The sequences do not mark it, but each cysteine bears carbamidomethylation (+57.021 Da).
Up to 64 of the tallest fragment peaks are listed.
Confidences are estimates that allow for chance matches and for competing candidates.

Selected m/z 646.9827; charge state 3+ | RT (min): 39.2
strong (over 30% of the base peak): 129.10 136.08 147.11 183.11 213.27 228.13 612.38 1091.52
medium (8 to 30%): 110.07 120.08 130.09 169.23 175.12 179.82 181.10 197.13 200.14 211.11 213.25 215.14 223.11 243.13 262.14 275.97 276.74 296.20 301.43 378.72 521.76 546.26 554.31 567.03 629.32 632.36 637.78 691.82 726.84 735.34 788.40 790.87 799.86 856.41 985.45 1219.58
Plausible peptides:
1) LNIESYQTDQDIEKDK (very high)
Chemical formula: C82H131N21O33
Explained intensity: 54%
Taxon: Danio rerio
Measured neutral mass: 1937.926 Da
Order taken from the database: L1-N2, T8-D11, I12-K14
Peaks accounted for: b2 = 228.13, y1-H2O = 129.10, y1 = 147.11, imm(Y) = 136.08, y9 = 1091.52, y14^2 = 856.41, y13-H2O^2 = 790.87, y12^2 = 735.34, y13^2 = 799.86, int(IE-CO) = 215.14, int(IE) = 243.13, y1-NH3 = 130.09, b2-NH3 = 211.11, y12-NH3^2 = 726.84, a2 = 200.14, y10 = 1219.58, y11^2 = 691.82, y9^2 = 546.26, y2 = 262.14, y5 = 632.36

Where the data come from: The sample derives from Danio rerio. Sample conditions: material: gastrointestinal tract. Peptides were generated by digestion with trypsin. Data were collected with HCD fragmentation on Q Exactive HF.